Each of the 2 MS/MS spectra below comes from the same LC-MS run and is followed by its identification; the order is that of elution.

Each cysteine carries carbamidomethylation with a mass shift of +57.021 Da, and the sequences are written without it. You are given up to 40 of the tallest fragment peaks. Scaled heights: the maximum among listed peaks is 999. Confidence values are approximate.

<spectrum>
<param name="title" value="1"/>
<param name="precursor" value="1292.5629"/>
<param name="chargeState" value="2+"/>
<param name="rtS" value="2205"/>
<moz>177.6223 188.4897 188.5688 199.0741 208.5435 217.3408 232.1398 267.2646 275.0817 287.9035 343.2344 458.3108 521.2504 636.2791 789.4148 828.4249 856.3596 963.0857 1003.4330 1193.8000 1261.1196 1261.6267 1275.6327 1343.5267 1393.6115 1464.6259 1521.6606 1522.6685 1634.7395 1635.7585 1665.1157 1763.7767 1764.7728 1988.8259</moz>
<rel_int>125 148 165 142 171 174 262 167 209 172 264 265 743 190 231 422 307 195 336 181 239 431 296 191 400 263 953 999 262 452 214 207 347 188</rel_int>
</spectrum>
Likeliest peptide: GTICNM[Oxidation]GAEIGATTSTFGYDASMGR
ID confidence: 90%
Assigned peaks:
1522.6685	y15 isotope
1521.6606	y15
521.2504	y5
1393.6115	b14
1764.7728	y17 isotope
1003.4330	y9
856.3596	y8
1464.6259	y14
1634.7395	y16
232.1398	y2
1763.7767	y17
636.2791	y6

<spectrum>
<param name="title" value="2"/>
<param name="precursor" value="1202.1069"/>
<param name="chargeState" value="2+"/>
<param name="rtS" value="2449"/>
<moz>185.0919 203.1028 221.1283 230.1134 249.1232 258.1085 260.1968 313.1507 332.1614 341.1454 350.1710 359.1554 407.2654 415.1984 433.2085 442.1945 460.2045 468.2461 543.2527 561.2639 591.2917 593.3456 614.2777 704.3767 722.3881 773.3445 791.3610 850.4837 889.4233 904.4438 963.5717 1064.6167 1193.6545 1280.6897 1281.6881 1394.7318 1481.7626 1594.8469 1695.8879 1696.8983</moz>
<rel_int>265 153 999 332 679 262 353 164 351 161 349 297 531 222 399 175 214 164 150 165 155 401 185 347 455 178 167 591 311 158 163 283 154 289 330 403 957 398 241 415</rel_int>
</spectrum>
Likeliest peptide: TFTTQETLSNSETIKEWFLK
ID confidence: 99%
Assigned peaks:
221.1283	a2
1481.7626	y12
249.1232	b2
850.4837	y6
407.2654	y3
722.3881	y5
1696.8983	y14 isotope
1394.7318	y11
593.3456	y4
433.2085	b4-H2O
1594.8469	y13
260.1968	y2
332.1614	b3-H2O
350.1710	b3
704.3767	y5-H2O
230.1134	int. TQ
1281.6881	y10 isotope
359.1554	int. TQE
1280.6897	y10
1064.6167	y8
185.0919	int. TT-H2O
258.1085	int. QE
1695.8879	y14
460.2045	int. TTQE
791.3610	b7-H2O
561.2639	b5-H2O
963.5717	y7
341.1454	int. TQE-H2O
904.4438	b8-H2O
591.2917	int. KEWF
1193.6545	y9
203.1028	int. TT

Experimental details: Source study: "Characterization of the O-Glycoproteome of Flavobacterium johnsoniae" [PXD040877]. Species sampled: Flavobacterium johnsoniae UW101. The sample: strain: UW101; extract: SDS-PAGE gel bands, trypsin digest. Peptides were generated by digestion with trypsin. Note that the instrument was Orbitrap Fusion Lumos.